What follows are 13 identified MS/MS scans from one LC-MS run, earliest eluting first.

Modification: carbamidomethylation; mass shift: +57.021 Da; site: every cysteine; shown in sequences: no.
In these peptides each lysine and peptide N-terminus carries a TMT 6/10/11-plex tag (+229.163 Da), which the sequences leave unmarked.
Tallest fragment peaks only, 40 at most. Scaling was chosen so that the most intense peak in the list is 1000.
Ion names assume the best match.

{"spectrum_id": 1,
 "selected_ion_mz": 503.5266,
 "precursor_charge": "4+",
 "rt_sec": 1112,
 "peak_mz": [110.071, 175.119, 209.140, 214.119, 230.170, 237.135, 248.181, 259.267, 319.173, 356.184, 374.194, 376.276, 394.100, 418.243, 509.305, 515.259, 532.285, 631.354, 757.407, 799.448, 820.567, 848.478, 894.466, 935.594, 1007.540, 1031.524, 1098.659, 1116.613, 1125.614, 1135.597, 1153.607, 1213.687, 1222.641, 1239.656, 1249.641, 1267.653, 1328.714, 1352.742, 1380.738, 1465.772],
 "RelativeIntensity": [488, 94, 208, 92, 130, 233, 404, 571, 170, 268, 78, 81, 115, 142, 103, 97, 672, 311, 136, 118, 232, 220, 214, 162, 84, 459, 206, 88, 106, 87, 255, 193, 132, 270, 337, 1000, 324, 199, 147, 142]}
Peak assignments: 175.119: y1, 319.173: y3, 418.243: y4, 532.285: y5, 631.354: y6, 1153.607: b8, 1267.653: b9, 1380.738: b10, 515.259: y5-NH3, 1007.540: b7-H2O, 1135.597: b8-H2O, 1249.641: b9-H2O, 1125.614: a8, 1239.656: a9, 1352.742: a10, 209.140: int(VH-CO), 214.119: int(VN), 237.135: int(VH), 374.194: int(VHH), 110.071: imm(H), 230.170: cleaved tag
Candidates, best first: {"HVHHTSPQNIVNVSGR": "90%"}
Monoisotopic mass: 2010.0710 Da | Protein's organism: Bacillus subtilis

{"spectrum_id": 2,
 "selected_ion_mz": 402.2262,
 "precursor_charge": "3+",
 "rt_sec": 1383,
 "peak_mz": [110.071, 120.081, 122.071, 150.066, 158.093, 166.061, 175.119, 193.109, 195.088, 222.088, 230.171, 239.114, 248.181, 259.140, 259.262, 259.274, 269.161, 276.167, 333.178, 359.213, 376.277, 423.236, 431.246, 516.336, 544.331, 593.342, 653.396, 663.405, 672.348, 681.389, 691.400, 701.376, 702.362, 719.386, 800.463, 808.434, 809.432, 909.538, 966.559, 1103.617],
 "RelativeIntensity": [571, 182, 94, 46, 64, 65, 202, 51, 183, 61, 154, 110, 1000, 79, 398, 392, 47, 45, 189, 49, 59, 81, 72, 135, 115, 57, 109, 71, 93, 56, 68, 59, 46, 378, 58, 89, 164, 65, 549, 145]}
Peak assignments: 175.119: y1, 276.167: y2, 423.236: y3, 593.342: y5, 158.093: y1-NH3, 259.140: y2-NH3, 719.386: y7-H2O, 110.071: imm(H), 120.081: imm(F), 230.171: cleaved tag
Candidates, best first: {"THGSGLFTR": "99%"}
Monoisotopic mass: 1203.6563 Da | Protein's organism: Bacillus subtilis

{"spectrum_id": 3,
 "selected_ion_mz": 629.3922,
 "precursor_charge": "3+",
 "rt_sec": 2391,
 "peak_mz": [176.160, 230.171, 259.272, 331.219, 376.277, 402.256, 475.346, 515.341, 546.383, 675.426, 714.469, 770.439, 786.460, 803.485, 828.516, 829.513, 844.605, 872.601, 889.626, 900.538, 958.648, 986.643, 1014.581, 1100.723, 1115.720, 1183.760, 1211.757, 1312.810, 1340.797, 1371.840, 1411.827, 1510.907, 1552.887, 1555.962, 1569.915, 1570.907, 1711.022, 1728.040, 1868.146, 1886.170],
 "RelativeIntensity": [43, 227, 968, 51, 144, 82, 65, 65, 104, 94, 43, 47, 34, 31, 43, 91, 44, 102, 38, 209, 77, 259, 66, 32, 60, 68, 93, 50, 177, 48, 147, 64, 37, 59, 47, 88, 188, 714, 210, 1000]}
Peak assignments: 376.277: y1, 475.346: y2, 546.383: y3, 675.426: y4, 803.485: y5, 900.538: y6, 1014.581: y7, 1371.840: y8, 1555.962: y10, 331.219: b1, 402.256: b2, 515.341: b3, 872.601: b4, 986.643: b5, 1211.757: b7, 1340.797: b8, 1411.827: b9, 1510.907: b10, 786.460: y5-NH3, 844.605: a4, 958.648: a5, 1183.760: a7, 1312.810: a8, 1886.170: prec, 230.171: cleaved tag
Candidates, best first: {"TAIKNPQEAVK": "99%"}
Monoisotopic mass: 1885.1605 Da | Protein's organism: Bacillus subtilis

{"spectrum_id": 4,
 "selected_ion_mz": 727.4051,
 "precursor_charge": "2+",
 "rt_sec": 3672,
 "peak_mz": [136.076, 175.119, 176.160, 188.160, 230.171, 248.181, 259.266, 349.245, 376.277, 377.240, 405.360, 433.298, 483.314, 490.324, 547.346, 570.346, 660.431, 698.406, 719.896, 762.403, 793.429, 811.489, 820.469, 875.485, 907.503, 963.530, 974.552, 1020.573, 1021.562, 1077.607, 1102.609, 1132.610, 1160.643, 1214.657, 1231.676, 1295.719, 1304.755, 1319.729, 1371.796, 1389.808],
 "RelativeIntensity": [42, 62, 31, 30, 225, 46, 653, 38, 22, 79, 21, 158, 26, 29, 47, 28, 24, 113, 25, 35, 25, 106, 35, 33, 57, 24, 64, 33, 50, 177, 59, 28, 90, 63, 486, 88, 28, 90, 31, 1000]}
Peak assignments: 175.119: y1, 820.469: y6, 907.503: y7, 1077.607: y9, 762.403: b5, 875.485: b6, 483.314: b3-CH4SO, 570.346: b4-CH4SO, 698.406: b5-CH4SO, 811.489: b6-CH4SO, 974.552: b7-CH4SO, 1102.609: b8-CH4SO, 136.076: imm(Y), 230.171: cleaved tag
Candidates, best first: {"M[Oxidation]GLSQLYQLR": "90%"}
Monoisotopic mass: 1452.7962 Da | Protein's organism: Bacillus subtilis

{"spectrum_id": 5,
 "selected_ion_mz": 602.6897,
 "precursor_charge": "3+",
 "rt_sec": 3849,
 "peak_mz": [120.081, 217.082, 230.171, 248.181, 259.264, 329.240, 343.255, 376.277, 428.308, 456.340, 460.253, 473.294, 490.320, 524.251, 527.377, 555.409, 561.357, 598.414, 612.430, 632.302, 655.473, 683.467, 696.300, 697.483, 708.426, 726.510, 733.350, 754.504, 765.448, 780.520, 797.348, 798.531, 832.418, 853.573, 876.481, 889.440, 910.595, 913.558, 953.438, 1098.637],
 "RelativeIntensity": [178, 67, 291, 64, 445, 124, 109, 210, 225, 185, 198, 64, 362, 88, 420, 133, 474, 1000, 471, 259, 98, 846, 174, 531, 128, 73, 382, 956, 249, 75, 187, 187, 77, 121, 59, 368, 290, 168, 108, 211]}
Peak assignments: 376.277: y1, 490.320: y2, 561.357: y3, 708.426: y4, 765.448: y5, 329.240: b1, 428.308: b2, 527.377: b3, 598.414: b4, 697.483: b5, 798.531: b6, 913.558: b7, 1098.637: b9, 473.294: y2-NH3, 876.481: y6-NH3, 780.520: b6-H2O, 217.082: int(TD), 120.081: imm(F), 230.171: cleaved tag
Candidates, best first: {"VVVAVTDQGFANK": "99%"}
Monoisotopic mass: 1805.0453 Da | Protein's organism: Bacillus subtilis

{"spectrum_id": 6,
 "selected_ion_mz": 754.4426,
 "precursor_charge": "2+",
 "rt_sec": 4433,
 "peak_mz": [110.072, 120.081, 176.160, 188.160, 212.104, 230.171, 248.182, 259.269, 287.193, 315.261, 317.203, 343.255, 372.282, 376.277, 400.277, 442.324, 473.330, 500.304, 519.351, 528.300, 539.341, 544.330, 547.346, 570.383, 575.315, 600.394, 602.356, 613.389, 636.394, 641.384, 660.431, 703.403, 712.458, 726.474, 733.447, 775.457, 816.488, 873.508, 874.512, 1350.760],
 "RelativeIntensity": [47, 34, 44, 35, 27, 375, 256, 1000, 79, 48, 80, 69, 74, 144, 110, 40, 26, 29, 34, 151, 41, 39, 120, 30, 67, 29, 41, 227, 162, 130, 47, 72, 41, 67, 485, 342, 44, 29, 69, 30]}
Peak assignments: 376.277: y1, 539.341: y2, 636.394: y3, 733.447: y4, 287.193: b1, 400.277: b2, 547.346: b3, 660.431: b4, 775.457: b5, 602.356: y8-H2O^2+, 372.282: a2, 519.351: a3, 120.081: imm(F), 230.171: cleaved tag
Candidates, best first: {"GIFLDPPYK": "90%"}
Monoisotopic mass: 1506.8852 Da | Protein's organism: Bacillus subtilis

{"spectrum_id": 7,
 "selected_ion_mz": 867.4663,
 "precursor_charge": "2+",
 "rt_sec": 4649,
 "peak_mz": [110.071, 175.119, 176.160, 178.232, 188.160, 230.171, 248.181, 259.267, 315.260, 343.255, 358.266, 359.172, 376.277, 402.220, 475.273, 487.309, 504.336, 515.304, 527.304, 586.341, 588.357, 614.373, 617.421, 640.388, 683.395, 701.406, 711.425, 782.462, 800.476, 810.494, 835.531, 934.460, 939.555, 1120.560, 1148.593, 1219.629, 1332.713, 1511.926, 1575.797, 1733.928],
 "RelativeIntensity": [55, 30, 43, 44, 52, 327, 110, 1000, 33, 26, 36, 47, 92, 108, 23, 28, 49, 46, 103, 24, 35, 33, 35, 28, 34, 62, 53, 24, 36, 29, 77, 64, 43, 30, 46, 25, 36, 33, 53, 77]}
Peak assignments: 175.119: y1, 934.460: y8, 1120.560: y10, 1219.629: y11, 1332.713: y12, 402.220: b2, 515.304: b3, 614.373: b4, 701.406: b5, 800.476: b6, 683.395: b5-H2O, 782.462: b6-H2O, 487.309: a3, 1733.928: prec, 230.171: cleaved tag
Candidates, best first: {"GDIVSVPFNIACGR": "90%"}
Monoisotopic mass: 1732.9133 Da | Protein's organism: Bacillus subtilis

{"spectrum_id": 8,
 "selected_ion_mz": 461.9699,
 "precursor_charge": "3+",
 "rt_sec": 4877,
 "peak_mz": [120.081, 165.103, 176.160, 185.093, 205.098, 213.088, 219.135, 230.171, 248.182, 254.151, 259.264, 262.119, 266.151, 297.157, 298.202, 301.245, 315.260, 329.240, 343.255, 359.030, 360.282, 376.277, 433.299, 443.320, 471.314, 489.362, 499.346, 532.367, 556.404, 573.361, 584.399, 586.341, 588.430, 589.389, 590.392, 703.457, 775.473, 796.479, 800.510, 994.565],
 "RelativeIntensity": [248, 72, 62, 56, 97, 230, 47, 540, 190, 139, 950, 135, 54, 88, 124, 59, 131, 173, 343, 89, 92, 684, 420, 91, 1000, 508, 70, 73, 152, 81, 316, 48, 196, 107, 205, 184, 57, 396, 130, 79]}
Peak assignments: 376.277: y1, 489.362: y2, 588.430: y3, 703.457: y4, 800.510: y5, 343.255: b1, 471.314: b2, 584.399: b3, 796.479: b5, 315.260: a1, 443.320: a2, 556.404: a3, 185.093: int(PD-CO), 213.088: int(PD), 230.171: cleaved tag
Candidates, best first: {"IQIPDVLK": "99%"}
Monoisotopic mass: 1382.8903 Da | Protein's organism: Bacillus subtilis

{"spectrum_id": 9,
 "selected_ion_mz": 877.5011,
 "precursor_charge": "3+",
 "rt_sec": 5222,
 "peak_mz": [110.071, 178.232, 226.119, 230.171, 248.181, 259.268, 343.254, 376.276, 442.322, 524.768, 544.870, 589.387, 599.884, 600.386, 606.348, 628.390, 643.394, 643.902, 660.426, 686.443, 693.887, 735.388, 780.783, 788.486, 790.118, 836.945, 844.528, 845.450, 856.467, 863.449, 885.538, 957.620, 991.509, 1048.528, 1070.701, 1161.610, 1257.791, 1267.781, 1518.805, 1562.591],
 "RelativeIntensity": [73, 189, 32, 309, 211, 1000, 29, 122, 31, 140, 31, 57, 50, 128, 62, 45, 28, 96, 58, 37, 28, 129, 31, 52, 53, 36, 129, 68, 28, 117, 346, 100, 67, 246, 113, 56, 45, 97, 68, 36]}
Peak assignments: 376.276: y1, 589.387: y4, 660.426: y5, 788.486: y7, 885.538: y8, 606.348: b3, 735.388: b4, 863.449: b5, 991.509: b6, 1048.528: b7, 1161.610: b8, 643.394: y5-NH3, 226.119: int(PGA), 230.171: cleaved tag
Candidates, best first: {"QTFEQQGIGTLLTVPGAAGGVK": "99%"}
Monoisotopic mass: 2629.4845 Da | Protein's organism: Bacillus subtilis

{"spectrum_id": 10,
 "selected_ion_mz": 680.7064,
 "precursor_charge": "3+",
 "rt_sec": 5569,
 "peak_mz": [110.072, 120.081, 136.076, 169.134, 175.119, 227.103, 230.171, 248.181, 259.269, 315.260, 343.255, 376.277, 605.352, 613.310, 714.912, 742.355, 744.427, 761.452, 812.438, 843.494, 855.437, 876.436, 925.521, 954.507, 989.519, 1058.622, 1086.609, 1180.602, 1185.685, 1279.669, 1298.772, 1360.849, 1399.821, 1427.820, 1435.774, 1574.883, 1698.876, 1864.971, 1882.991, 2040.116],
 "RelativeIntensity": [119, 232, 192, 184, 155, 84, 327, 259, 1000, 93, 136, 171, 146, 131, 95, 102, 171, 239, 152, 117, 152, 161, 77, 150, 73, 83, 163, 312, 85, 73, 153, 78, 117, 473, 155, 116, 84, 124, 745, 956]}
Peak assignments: 175.119: y1, 613.310: y4, 742.355: y5, 855.437: y6, 954.507: y7, 1180.602: y9, 1279.669: y10, 1435.774: y11, 343.255: b1, 605.352: b3, 761.452: b4, 1086.609: b7, 1185.685: b8, 1298.772: b9, 1427.820: b10, 1574.883: b11, 744.427: b4-NH3, 843.494: b5-NH3, 315.260: a1, 1058.622: a7, 1399.821: a10, 2040.116: prec, 227.103: int(PE), 120.081: imm(F), 136.076: imm(Y), 230.171: cleaved tag
Candidates, best first: {"LFDRVPEVLEFYQR": "99%"}
Monoisotopic mass: 2039.1043 Da | Protein's organism: Bacillus subtilis

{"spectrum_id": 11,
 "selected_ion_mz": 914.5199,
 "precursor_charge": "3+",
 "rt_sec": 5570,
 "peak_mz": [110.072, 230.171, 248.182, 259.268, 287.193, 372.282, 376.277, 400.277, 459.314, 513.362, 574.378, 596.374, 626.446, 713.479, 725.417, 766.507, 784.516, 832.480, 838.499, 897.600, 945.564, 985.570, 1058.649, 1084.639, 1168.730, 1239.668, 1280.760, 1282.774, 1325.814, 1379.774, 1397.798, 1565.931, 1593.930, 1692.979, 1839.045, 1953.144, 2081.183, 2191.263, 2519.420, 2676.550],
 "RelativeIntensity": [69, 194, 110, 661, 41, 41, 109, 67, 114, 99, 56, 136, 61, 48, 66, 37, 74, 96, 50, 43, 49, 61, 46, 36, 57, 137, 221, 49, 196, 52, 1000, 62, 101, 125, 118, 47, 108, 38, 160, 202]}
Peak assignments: 376.277: y1, 287.193: b1, 400.277: b2, 513.362: b3, 626.446: b4, 713.479: b5, 784.516: b6, 897.600: b7, 1168.730: b9, 1282.774: b10, 1397.798: b11, 1593.930: b13, 1692.979: b14, 1953.144: b16, 459.314: y2-CH4SO, 596.374: y3-CH4SO, 725.417: y4-CH4SO, 838.499: y5-CH4SO, 985.570: y6-CH4SO, 1084.639: y7-CH4SO, 1280.760: y9-CH4SO, 766.507: b6-H2O, 372.282: a2, 1565.931: a13, 110.072: imm(H), 230.171: cleaved tag
Candidates, best first: {"GLLISAIRDNDPVVFLEHM[Oxidation]K": "99%"}
Monoisotopic mass: 2740.5352 Da | Protein's organism: Bacillus subtilis

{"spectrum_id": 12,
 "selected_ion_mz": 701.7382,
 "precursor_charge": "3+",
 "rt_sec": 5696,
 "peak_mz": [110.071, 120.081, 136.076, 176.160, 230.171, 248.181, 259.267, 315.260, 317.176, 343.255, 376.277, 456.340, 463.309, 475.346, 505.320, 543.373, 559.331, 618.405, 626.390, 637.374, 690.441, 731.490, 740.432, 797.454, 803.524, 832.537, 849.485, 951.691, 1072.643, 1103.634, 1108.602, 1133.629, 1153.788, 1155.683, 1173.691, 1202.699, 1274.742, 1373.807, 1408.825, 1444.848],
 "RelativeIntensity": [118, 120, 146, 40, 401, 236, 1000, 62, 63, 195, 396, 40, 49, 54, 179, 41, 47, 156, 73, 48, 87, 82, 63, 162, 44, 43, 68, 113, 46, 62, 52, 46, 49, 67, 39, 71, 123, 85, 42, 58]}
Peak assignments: 376.277: y1, 505.320: y2, 618.405: y3, 731.490: y4, 832.537: y5, 343.255: b1, 626.390: b3, 740.432: b4, 797.454: b5, 1108.602: b8, 315.260: a1, 136.076: imm(Y), 230.171: cleaved tag
Candidates, best first: {"IPWNGPVDYTLLEK": "90%"}
Monoisotopic mass: 2102.1818 Da | Protein's organism: Bacillus subtilis

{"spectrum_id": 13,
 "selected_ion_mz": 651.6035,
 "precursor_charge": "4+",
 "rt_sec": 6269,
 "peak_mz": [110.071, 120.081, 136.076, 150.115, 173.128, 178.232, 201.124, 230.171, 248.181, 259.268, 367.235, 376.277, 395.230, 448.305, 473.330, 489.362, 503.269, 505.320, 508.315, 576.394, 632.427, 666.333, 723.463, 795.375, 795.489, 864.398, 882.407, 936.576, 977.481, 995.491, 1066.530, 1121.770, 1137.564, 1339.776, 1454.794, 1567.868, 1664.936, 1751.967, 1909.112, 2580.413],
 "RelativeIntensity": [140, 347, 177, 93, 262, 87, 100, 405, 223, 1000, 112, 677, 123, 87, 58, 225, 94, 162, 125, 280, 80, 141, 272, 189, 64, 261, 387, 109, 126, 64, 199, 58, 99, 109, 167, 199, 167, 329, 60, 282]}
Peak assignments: 376.277: y1, 489.362: y2, 576.394: y3, 723.463: y4, 936.576: y7, 503.269: b3, 666.333: b4, 795.375: b5, 882.407: b6, 995.491: b7, 1066.530: b8, 1137.564: b9, 864.398: b6-H2O, 977.481: b7-H2O, 173.128: int(SI-CO), 201.124: int(SI), 120.081: imm(F), 136.076: imm(Y), 230.171: cleaved tag
Candidates, best first: {"SEGYESIAACGLSLGGVFSLK": "99%"}
Monoisotopic mass: 2602.3718 Da | Protein's organism: Bacillus subtilis

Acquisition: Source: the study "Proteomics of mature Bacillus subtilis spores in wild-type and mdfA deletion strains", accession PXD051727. Organism: Bacillus subtilis PY79. The sample: strain: PY79; material: mature spores; extract: high pH reversed-phase peptide fraction; fraction: 6. Enzyme used for proteolysis: trypsin. Instrument: Orbitrap Fusion.